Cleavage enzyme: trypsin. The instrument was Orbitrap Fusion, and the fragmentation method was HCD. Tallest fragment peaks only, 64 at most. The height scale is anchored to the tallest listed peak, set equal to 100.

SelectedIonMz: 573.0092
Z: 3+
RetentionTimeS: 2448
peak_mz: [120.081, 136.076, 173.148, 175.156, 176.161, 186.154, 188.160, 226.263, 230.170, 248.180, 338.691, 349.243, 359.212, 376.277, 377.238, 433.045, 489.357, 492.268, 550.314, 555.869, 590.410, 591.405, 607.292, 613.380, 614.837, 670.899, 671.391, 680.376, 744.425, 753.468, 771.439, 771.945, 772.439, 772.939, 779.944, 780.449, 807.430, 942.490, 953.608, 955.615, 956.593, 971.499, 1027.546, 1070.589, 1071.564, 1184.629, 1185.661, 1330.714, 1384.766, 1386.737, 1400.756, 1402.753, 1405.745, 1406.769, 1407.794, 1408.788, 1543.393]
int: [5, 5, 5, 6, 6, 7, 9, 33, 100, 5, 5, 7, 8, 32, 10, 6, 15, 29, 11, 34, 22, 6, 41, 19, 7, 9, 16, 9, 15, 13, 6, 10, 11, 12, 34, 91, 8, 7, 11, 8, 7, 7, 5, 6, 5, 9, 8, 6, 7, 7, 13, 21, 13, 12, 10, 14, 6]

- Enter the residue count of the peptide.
  The peptide is 8 residues long.

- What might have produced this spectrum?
  (tmt)-FDDK(tmt)YTLK(tmt)
Chance of being right: 99%
Lower-ranked matches: none in contention

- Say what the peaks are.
  120.081: immonium F; 136.076: immonium Y; 230.170: whole tag; 349.243: a1; 376.277: y1; 377.238: b1; 489.357: y2; 492.268: b2; 555.869: y5^2; 590.410: y3; 607.292: b3; 613.380: y6^2; 614.837: b6^2; 670.899: y7^2; 753.468: y4

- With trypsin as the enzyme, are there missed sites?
  n = 1; after K4.

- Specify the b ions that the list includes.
  b1, b2, b3 and b6.

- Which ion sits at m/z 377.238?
  The m/z 377.238 peak is b1, meaning the first residue (F), charge 1+.

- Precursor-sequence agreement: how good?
  The m/z calculates to 573.0095, so the error is -0.5 ppm.